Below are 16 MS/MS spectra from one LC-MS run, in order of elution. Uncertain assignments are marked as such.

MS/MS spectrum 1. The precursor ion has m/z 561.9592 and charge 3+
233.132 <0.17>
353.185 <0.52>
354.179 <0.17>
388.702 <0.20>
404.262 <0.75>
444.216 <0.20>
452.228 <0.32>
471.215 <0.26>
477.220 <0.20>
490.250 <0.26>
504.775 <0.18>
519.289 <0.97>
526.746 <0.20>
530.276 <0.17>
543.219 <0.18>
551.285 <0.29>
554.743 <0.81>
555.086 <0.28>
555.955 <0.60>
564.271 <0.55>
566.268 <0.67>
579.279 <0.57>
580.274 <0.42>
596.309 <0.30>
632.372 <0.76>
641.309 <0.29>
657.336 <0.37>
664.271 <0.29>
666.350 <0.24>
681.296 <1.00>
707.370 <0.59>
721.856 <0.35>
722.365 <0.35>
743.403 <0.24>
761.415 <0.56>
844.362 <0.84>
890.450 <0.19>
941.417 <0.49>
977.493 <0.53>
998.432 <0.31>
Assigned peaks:
ion	m/z
y3+ +TKR	404.26
y4+ +D	519.29
y5+ +I	632.37
y6+ +E	761.42
y7+ +E	890.45
y8+ +S	977.49
y11++ +PE[-18.0106]K	657.34
y12++ +E	721.86
b5+	579.28
b6+ +K	707.37
b9++ +SEE	526.75
y6-H2O+	743.40
b3-H2O+	353.19
b7-H2O++	388.70
a5+	551.29
precursor-H2O+++	555.96
y12++ iso1	722.37
Top candidate: QLEPE[-18.0106]KSEEIDTKR
How sure: moderate
Also possible: QLE[-18.0106]PEKSEEIDTKR [very weak]
Neutral mass: 1682.856 Da

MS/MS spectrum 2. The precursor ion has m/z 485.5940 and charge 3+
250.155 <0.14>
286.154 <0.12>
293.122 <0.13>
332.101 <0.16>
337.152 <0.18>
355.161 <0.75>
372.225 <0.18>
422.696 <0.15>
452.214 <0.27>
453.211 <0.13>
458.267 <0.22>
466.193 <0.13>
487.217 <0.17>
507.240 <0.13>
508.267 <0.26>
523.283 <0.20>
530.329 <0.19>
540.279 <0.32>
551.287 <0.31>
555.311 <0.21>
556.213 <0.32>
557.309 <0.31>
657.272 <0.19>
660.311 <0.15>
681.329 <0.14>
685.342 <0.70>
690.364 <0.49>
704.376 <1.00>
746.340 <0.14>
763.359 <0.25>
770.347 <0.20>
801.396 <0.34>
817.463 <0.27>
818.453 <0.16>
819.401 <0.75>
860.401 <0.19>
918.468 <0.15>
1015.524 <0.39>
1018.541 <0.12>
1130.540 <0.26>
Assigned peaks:
ion	m/z
y5+	530.33
y6+ +C[+57.0215]	690.36
y7+ +E	819.40
y8+ +V	918.47
y9+ +P	1015.52
y9++	508.27
y10+ +D	1130.54
y7-H2O+	801.40
internal-C[+57.0215]GN	332.10
Top candidate: LT[-18.0106]KDPVEC[+57.0215]GNLVK
How sure: weak
Also possible: LTKD[-18.0106]PVEC[+57.0215]GNLVK [very weak]
Neutral mass: 1453.760 Da

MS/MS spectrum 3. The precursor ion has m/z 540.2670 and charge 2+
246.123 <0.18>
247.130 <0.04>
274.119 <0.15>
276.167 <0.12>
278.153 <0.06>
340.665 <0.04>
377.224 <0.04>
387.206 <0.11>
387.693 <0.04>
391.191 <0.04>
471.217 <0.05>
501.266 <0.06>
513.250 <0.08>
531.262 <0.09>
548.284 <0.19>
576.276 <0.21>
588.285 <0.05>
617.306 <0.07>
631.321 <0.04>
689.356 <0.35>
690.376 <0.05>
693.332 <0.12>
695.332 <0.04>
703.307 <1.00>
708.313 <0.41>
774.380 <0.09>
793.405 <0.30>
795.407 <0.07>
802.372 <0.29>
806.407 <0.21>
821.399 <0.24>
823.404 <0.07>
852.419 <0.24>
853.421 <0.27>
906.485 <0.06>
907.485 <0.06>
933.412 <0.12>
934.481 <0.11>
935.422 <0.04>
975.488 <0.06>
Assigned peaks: nothing assigned
Top candidate: none found
Neutral mass: 1078.519 Da

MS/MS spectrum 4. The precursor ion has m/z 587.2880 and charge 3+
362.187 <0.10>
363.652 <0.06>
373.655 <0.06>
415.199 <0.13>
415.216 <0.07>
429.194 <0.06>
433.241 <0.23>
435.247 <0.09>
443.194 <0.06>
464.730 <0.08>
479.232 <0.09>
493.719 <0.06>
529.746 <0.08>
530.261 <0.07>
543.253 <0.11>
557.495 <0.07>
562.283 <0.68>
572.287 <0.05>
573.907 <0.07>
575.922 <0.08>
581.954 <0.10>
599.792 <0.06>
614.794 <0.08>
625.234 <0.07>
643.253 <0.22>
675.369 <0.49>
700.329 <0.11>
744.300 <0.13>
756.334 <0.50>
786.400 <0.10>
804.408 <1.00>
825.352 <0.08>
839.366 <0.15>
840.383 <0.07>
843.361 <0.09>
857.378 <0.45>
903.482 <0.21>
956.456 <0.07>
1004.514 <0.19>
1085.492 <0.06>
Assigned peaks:
ion	m/z
y4+	433.24
y5+ +E	562.28
y6+ +L	675.37
y7+ +E	804.41
y8+ +V	903.48
y9+ +T	1004.51
b5+	643.25
b6+ +I	756.33
b7+ +T	857.38
b7++	429.19
b8+ +V	956.46
b9+ +E	1085.49
b9++	543.25
b10++ +L	599.79
y7-H2O+	786.40
b5-H2O+	625.23
b7-H2O+	839.37
Top candidate: QKC[+57.0215]ED[-18.0106]ITVELEASQK
How sure: weak
Also possible: QKC[+57.0215]E[-18.0106]DITVELEASQK [weak]
Neutral mass: 1758.842 Da

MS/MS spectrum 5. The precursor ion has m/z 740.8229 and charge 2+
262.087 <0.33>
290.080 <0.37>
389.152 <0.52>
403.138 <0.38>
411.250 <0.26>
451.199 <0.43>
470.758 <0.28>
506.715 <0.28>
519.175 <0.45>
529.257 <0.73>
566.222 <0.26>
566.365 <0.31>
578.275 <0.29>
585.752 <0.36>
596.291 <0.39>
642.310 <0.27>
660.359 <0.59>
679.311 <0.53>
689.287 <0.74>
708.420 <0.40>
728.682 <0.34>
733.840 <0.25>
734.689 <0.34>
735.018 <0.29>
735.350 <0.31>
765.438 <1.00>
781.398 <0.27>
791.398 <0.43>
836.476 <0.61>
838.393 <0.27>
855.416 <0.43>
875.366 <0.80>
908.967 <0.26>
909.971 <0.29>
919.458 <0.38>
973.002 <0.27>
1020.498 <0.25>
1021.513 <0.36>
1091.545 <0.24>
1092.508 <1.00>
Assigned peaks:
ion	m/z
y4+	451.20
y5+ +D	566.22
y6+ +L	679.31
y10+	1092.51
y11++ +V	596.29
b2+ +C[+57.0215]E	290.08
b3+ +V	389.15
a2+	262.09
Top candidate: C[+57.0215]EVN[+0.9840]GQILDSC[+57.0215]GK
How sure: moderate
Also possible: C[+57.0215]EVNGQ[+0.9840]ILDSC[+57.0215]GK [very weak]
Neutral mass: 1479.631 Da

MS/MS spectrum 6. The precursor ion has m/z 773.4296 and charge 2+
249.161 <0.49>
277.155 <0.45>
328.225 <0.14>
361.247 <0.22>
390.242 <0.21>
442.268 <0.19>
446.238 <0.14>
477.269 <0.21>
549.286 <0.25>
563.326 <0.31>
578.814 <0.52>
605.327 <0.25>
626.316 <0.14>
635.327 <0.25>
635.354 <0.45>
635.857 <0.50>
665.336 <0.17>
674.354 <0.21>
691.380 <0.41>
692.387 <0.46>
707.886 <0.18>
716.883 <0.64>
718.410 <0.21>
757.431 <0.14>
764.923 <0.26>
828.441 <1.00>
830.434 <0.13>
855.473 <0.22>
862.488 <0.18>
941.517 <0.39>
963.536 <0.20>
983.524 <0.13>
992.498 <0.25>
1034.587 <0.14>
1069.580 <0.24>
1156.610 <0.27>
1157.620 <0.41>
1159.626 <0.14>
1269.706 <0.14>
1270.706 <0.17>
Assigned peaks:
ion	m/z
y3+ +TLK	361.25
y5+ +AM	563.33
y6+ +Q	691.38
y7+ +H	828.44
y8+ +I	941.52
y9+ +Q	1069.58
y10+ +S	1156.61
y10++	578.81
y11+ +L	1269.71
y11++	635.35
y12++ +Y	716.88
b2+ +IY	277.16
b3+ +L	390.24
b4+ +S	477.27
b5+ +Q	605.33
b6+ +I	718.41
b7+ +H	855.47
b8+ +Q	983.52
y6-NH3+	674.35
y12-H2O++	707.89
b11-NH3++	635.33
a2+	249.16
precursor-NH3++	764.92
internal-LSQI	442.27
y11++ iso1	635.86
y11+ iso1	1270.71
Top candidate: IYLSQIHQAMTLK
How sure: very strong
Error: +4.0 ppm | Matched intensity: 75% | Neutral mass: 1544.845 Da

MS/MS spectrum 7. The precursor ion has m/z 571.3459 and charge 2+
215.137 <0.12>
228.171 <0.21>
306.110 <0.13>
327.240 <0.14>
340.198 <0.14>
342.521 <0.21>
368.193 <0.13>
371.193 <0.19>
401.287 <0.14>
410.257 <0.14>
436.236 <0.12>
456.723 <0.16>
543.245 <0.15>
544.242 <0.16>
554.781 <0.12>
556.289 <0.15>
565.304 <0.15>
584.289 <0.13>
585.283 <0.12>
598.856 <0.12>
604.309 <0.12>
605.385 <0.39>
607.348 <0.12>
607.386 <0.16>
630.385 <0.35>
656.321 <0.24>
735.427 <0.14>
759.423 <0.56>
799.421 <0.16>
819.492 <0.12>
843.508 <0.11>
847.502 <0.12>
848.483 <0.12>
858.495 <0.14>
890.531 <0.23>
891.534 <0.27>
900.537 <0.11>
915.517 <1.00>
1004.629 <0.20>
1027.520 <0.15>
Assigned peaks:
ion	m/z
y7+	819.49
y7++	410.26
y8+ +A	890.53
b6+	605.39
b8+ +EI	847.50
y8+ iso1	891.53
Top candidate: HLAGLLEIFK at M+1
How sure: moderate
Neutral mass: 1140.677 Da (M+1 peak)

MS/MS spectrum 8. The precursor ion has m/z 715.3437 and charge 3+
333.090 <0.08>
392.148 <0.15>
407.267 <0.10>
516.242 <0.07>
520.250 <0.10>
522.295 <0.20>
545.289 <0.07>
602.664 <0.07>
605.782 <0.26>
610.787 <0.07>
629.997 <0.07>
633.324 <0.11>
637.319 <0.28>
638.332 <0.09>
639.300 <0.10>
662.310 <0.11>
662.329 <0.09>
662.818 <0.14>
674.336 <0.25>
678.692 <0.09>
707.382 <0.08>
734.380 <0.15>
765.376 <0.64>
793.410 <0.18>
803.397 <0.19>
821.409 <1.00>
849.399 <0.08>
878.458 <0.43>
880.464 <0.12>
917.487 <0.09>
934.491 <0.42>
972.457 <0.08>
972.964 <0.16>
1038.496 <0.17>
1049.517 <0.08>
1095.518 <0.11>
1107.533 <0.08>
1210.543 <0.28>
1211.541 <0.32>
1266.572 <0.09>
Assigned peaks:
ion	m/z
y3+ +FLK	407.27
y4+ +D	522.30
y5+ +D	637.32
y6+ +Q	765.38
y7+ +L	878.46
y8+ +C[+57.0215]	1038.50
y9+ +G	1095.52
y10+ +N[+0.9840]	1210.54
y10++	605.78
y11++ +I	662.31
y16++	972.46
b5+	545.29
b6+ +E	674.34
b7+ +F	821.41
b8+ +I	934.49
b9+ +N[+0.9840]	1049.52
b11+ +GC[+57.0215]	1266.57
b7-H2O+	803.40
a7+	793.41
internal-N[+0.9840]GC[+57.0215]	333.09
internal-DEF	392.15
y16++ iso1	972.96
y10+ iso1	1211.54
Top candidate: SLTKDEFIN[+0.9840]GC[+57.0215]LQDDFLK
How sure: very strong
Error: -2.4 ppm | Matched intensity: 78% | Neutral mass: 2143.009 Da

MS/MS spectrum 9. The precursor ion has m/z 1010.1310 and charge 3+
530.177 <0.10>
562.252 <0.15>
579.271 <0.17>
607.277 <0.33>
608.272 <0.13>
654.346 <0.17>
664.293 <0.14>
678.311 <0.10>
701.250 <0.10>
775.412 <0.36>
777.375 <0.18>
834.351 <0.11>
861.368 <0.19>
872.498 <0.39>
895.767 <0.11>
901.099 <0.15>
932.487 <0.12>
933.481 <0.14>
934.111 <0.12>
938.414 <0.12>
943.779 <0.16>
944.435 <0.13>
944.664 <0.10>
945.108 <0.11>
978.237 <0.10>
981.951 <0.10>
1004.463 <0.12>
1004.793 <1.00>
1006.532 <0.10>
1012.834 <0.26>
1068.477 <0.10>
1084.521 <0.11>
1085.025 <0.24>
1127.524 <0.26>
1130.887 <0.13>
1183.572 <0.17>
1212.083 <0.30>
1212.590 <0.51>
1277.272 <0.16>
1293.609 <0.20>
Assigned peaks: nothing assigned
Top candidate: none found
Neutral mass: 3027.371 Da

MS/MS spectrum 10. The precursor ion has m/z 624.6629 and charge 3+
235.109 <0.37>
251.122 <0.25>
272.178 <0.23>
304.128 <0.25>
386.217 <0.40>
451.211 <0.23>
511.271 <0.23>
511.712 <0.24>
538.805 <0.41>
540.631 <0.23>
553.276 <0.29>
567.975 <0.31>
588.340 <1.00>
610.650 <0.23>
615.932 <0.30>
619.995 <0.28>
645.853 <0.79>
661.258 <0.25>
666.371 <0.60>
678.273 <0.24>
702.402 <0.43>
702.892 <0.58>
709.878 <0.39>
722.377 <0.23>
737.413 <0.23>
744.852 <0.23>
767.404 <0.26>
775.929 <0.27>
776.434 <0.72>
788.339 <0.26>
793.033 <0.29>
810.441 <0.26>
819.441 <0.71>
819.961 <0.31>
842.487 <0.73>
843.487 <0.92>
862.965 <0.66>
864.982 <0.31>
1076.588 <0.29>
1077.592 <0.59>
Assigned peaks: nothing assigned
Top candidate: no peptide assigned
Neutral mass: 1870.967 Da

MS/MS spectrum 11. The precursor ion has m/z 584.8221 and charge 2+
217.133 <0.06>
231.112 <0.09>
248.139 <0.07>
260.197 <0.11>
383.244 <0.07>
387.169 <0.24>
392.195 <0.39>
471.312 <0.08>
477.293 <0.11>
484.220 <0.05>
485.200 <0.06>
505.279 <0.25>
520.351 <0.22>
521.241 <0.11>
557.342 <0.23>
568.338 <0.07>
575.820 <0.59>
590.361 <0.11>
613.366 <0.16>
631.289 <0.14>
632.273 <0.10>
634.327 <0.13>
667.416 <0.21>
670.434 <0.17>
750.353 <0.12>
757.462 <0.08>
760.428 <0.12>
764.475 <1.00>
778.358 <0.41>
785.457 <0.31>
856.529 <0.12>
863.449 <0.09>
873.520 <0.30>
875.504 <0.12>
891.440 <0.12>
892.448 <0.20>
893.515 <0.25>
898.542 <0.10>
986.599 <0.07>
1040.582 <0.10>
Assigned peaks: nothing assigned
Top candidate: unknown
Neutral mass: 1167.630 Da

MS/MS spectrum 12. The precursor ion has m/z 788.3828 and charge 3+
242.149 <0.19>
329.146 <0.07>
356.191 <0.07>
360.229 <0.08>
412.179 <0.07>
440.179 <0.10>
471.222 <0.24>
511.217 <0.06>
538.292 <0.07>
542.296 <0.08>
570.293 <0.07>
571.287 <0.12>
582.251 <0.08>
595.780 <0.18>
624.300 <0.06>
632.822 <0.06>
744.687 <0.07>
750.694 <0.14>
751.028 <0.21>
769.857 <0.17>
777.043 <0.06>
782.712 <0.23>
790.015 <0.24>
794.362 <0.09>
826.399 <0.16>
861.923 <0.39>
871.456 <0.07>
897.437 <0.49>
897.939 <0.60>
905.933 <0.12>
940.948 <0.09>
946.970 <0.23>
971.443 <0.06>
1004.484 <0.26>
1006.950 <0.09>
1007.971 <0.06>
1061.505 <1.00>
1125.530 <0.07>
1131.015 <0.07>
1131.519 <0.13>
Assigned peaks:
ion	m/z
y4+	538.29
y7+ +SFV	871.46
y11++	632.82
y13++ +C[+57.0215]N	769.86
y14++ +L	826.40
y15++ +A	861.92
y16++ +A	897.44
y17++ +V	946.97
y18++ +D	1004.48
y19++ +N	1061.51
y20++ +Q	1125.53
y20+++	750.69
b2+ +IQ	242.15
b3+ +N	356.19
b4+ +D	471.22
b5+ +V	570.29
b6-NH3+	624.30
a5+	542.30
precursor-NH3+++	782.71
internal-NDV	329.15
y20+++ iso1	751.03
y16++ iso1	897.94
Top candidate: IQNDVAALC[+57.0215]NAGHQSFVDYLK
How sure: very strong
Error: -4.7 ppm | Matched intensity: 74% | Neutral mass: 2362.127 Da

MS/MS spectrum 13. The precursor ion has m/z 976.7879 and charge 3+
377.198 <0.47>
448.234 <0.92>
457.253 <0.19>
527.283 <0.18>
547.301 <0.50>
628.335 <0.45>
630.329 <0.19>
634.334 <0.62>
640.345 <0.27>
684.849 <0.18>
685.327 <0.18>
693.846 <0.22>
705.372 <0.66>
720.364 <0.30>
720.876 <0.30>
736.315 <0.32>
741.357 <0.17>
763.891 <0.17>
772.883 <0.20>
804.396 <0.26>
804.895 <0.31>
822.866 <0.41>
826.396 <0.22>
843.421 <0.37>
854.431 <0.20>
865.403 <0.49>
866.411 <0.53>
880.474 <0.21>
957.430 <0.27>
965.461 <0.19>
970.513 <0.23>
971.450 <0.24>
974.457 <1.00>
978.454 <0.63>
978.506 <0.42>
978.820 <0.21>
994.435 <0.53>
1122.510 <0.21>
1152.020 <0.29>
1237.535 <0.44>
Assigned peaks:
ion	m/z
y3+ +MAR	377.20
y4+ +A	448.23
y5+ +V	547.30
y6+ +S	634.33
y7+ +A	705.37
b5+	527.28
b6+ +T	628.34
b8+ +TN	843.42
b9+ +M	974.46
b8-NH3+	826.40
b9-NH3+	957.43
Top candidate: NLIDATTNMP[+15.9949]TIAASFDQEC[+71.0371]ASVAMAR
How sure: weak
Neutral mass: 2927.342 Da

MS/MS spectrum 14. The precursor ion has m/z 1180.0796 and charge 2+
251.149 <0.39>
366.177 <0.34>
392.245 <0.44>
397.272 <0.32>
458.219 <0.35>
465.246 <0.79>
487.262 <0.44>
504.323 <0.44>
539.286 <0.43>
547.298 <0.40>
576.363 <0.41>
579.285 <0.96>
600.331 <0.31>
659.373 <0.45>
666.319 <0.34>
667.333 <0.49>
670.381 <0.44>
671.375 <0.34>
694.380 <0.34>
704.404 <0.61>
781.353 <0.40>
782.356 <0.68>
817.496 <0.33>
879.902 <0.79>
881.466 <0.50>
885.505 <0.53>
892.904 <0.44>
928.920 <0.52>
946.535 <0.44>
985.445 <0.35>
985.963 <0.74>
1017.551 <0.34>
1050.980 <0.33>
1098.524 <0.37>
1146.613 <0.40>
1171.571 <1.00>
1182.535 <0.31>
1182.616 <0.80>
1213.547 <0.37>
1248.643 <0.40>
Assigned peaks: nothing assigned
Top candidate: no confident match
Neutral mass: 2358.145 Da

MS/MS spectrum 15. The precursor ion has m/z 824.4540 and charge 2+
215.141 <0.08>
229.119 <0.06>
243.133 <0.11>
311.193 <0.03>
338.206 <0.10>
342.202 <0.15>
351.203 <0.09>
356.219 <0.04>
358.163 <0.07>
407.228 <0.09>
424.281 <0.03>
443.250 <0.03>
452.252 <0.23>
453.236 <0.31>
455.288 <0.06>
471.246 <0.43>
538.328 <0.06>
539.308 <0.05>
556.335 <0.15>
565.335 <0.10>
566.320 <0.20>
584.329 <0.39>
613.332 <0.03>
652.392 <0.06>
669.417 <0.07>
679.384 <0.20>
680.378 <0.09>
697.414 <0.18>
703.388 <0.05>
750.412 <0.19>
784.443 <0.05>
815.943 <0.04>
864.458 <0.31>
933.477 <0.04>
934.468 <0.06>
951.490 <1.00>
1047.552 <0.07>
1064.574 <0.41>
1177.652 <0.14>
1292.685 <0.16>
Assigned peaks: nothing assigned
Top candidate: none found
Neutral mass: 1646.893 Da

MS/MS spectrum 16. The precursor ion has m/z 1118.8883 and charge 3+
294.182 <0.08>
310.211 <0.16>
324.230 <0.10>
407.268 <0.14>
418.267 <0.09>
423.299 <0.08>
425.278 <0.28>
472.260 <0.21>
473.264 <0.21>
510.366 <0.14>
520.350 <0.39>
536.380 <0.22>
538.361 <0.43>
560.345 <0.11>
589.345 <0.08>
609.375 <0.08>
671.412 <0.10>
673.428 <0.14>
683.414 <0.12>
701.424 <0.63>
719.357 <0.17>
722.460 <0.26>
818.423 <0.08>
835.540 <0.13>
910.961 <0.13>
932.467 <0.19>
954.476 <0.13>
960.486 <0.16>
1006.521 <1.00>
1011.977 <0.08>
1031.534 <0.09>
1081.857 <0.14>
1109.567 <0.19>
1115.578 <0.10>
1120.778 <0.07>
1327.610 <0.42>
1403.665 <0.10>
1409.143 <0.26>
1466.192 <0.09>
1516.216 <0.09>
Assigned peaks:
ion	m/z
y24++	1327.61
y25++ +Y	1409.14
y27++ +TI	1516.22
b3+ +LPI	324.23
b4+ +T	425.28
b5+ +I	538.36
b6+ +Y	701.42
b4-H2O+	407.27
b5-H2O+	520.35
b6-H2O+	683.41
a5+	510.37
a6+	673.43
Top candidate: LPITIYPASYVD[+14.0157]AVSMFDMQMRPSPSNPGR
How sure: very weak
Also possible: LPITIYPASYVDAVSMFD[+14.0157]MQMRPSPSNPGR [very weak]; LPITIYPASYVDAVSMFDMQMR[+14.0157]PSPSNPGR [very weak]
Neutral mass: 3353.643 Da

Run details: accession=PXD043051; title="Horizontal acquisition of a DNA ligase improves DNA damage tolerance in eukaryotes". The sample under study is from Adineta vaga. Experimental condition: material: whole animal soluble protein extract. The peptides result from digestion with trypsin. The data come from timsTOF Pro.